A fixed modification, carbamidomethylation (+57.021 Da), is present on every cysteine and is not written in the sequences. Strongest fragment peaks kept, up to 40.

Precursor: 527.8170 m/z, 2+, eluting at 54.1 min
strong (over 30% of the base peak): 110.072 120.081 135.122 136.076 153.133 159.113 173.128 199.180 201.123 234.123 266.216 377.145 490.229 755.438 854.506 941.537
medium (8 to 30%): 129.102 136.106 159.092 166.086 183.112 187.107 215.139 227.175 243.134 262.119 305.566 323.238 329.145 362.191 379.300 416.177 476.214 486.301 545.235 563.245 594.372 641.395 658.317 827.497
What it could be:
1. ISVNDFIIK[Label:13C(6)] (prob. 0.99)
Modified residues: a heavy SILAC label on K9; Calculated mass: 1053.6166 Da; Mass error: +2.7 ppm; Explained intensity: 73%; Cleavages seen: 7 of 8; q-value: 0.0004; Protein match: Dihydrolipoyllysine-residue acetyltransferase component of pyruvate dehydrogenase complex, mitochondrial (Dlat, Q8BMF4); Observed mass: 1053.619 Da
Fragment annotation:
  120.08 F immonium
  135.12 y1-H2O
  136.11 y1-NH3
  153.13 y1
  159.11 int(SV-CO)
  173.13 a2
  183.11 b2-H2O
  187.11 int(SV)
  199.18 int(II-CO)
  201.12 b2
  227.18 int(II)
  266.22 y2
  329.15 int(VND)
  377.15 int(NDF)
  379.30 y3
  416.18 int(SVND)
  476.21 int(VNDF)
  490.23 int(NDFI)
  641.40 y5
  658.32 b6-H2O
  755.44 y6
  854.51 y7
  941.54 y8

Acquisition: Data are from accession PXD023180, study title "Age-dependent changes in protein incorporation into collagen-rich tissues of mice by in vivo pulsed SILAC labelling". Derived from Mus musculus. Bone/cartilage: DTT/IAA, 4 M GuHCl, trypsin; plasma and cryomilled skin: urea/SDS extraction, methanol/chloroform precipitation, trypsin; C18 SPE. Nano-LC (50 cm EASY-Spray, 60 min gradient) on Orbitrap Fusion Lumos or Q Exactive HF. Digestion protease: trypsin. MS/MS fragmentation: HCD.